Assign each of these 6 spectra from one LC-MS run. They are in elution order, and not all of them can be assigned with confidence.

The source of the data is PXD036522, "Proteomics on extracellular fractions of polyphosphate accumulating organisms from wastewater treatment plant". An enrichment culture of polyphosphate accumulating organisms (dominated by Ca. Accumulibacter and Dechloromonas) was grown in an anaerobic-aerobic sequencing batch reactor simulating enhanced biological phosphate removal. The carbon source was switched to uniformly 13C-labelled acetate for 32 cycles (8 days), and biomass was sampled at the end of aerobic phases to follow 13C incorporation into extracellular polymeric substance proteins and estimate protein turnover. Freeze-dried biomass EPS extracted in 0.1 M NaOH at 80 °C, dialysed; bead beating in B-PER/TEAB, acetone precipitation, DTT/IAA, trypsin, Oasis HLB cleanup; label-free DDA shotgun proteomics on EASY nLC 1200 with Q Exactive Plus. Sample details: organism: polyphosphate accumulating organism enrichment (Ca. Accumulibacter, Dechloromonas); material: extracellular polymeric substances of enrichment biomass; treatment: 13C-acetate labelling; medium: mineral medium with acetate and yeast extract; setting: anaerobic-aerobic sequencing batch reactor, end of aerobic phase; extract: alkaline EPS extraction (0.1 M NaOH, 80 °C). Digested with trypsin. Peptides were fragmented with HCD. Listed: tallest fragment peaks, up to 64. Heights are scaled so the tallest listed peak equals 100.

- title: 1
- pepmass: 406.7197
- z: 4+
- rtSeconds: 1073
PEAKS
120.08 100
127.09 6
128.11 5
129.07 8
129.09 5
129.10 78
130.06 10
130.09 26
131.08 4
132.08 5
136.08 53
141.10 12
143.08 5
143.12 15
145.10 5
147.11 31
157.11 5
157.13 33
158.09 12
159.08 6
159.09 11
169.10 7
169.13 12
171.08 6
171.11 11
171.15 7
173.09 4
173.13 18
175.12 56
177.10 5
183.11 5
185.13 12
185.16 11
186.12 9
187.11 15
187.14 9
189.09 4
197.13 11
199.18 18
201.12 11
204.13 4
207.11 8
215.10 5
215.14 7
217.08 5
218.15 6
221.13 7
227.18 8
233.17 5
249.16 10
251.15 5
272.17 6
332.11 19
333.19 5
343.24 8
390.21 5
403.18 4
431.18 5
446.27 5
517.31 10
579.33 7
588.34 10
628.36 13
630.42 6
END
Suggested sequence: TDDVINVAGHRLGTR (likely, 75%)
Identified fragments: 175.12 [y(1)], 333.19 [y(3)], 446.27 [y(4)], 217.08 [b(2)], 332.11 [b(3)], 431.18 [b(4)], 157.11 [y(1)-H2O], 158.09 [y(1)-NH3], 588.34 [y(11)-H2O++], 189.09 [a(2)], 403.18 [a(4)]

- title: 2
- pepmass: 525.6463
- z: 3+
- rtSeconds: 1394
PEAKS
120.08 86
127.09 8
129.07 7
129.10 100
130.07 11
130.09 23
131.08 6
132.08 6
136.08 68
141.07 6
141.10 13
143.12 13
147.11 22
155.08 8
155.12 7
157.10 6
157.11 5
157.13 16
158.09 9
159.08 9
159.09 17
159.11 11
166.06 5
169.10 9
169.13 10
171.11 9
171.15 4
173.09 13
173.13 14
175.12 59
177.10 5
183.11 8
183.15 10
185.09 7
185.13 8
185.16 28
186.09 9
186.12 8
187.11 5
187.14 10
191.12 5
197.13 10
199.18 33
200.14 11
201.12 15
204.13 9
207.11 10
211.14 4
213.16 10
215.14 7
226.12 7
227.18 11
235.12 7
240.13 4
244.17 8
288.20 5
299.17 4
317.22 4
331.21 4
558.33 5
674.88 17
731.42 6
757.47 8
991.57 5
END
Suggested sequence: ILGQLGNRVQHALR (toss-up, 60%)
Identified fragments: 175.12 [y(1)], 288.20 [y(2)], 674.88 [y(12)++], 731.42 [y(13)++], 227.18 [b(2)], 157.11 [y(1)-H2O], 158.09 [y(1)-NH3], 199.18 [a(2)]

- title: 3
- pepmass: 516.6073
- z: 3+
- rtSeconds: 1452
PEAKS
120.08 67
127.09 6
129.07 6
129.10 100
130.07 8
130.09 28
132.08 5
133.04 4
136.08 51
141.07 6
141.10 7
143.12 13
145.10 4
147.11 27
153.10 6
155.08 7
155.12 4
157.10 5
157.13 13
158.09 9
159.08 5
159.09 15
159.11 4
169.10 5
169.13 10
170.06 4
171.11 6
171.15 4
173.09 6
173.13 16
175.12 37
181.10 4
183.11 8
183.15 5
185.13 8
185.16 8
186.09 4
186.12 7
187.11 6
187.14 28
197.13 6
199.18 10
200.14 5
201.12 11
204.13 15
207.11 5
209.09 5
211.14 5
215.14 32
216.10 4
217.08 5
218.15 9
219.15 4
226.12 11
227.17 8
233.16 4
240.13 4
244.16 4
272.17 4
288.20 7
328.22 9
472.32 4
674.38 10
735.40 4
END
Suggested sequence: QPGGSDKTALEFLGK (toss-up, 40%)
Identified fragments: 147.11 [y(1)], 204.13 [y(2)], 159.11 [y(3)++], 226.12 [b(2)], 129.10 [y(1)-H2O], 130.09 [y(1)-NH3], 186.12 [y(2)-H2O], 187.11 [y(2)-NH3], 209.09 [b(2)-NH3], 120.08 [imm F]

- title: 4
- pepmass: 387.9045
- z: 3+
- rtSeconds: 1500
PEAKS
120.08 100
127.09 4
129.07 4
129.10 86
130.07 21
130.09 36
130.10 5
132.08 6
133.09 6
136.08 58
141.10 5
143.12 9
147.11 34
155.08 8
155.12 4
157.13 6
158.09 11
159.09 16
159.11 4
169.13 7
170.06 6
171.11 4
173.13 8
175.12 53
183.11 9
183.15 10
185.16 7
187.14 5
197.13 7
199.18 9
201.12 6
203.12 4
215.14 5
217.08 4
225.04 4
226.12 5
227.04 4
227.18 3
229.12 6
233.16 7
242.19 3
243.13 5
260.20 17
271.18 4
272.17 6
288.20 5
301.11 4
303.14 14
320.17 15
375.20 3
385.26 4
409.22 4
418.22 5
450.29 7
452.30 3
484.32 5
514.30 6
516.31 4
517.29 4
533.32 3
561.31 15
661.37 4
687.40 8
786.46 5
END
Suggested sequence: YRLQVELLK (very likely, 85%)
Modifications: none
Theoretical neutral mass: 1160.6917 Da
Explained intensity: 39%
Identified fragments: 147.11 [y(1)], 260.20 [y(2)], 187.14 [y(3)++], 320.17 [b(2)], 561.31 [b(4)], 129.10 [y(1)-H2O], 130.09 [y(1)-NH3], 242.19 [y(2)-H2O], 484.32 [y(4)-H2O], 303.14 [b(2)-NH3], 533.32 [a(4)], 136.08 [imm Y]

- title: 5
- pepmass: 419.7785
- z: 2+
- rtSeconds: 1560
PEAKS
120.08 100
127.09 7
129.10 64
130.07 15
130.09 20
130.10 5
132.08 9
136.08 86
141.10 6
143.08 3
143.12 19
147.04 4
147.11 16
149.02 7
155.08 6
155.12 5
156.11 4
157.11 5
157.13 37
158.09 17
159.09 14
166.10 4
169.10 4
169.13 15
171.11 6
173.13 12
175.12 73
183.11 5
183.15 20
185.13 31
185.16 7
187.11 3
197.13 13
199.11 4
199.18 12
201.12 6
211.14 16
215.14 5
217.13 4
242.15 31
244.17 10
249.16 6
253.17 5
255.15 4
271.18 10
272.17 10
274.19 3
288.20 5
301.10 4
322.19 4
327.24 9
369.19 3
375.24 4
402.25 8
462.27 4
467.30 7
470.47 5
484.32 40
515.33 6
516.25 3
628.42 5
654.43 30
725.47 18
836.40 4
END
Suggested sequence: LPLLGAVR (very likely, 90%)
Modifications: none
Theoretical neutral mass: 837.5436 Da
Explained intensity: 19%
Identified fragments: 175.12 [y(1)], 274.19 [y(2)], 402.25 [y(4)], 515.33 [y(5)], 628.42 [y(6)], 725.47 [y(7)], 211.14 [b(2)], 157.11 [y(1)-H2O], 158.09 [y(1)-NH3], 183.15 [a(2)]

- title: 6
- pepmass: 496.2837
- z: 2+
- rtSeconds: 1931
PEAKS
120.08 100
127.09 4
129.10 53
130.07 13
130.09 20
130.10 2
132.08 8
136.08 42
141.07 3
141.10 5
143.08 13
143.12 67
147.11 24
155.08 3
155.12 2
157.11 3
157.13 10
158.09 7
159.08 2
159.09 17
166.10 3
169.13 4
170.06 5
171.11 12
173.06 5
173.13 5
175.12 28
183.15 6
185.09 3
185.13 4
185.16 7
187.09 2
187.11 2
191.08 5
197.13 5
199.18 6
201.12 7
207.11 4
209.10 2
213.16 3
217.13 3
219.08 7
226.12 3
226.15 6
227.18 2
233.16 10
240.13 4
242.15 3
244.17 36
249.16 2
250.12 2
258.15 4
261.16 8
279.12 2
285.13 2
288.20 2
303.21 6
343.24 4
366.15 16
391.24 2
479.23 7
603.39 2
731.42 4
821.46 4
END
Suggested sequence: GISMFLVPK (likely, 70%)
Identified fragments: 147.11 [y(1)], 244.17 [y(2)], 343.24 [y(3)], 603.39 [y(5)], 821.46 [y(7)], 171.11 [b(2)], 258.15 [b(3)], 129.10 [y(1)-H2O], 130.09 [y(1)-NH3], 226.15 [y(2)-H2O], 240.13 [b(3)-H2O], 143.12 [a(2)], 169.13 [internal-VP-CO], 173.13 [internal-IS-CO], 185.16 [internal-LV-CO], 191.08 [internal-SM-CO], 197.13 [internal-VP], 201.12 [internal-IS], 213.16 [internal-LV], 219.08 [internal-SM], 233.16 [internal-FL-CO], 261.16 [internal-FL], 279.12 [internal-MF], 366.15 [internal-SMF], 479.23 [internal-ISMF], 120.08 [imm F]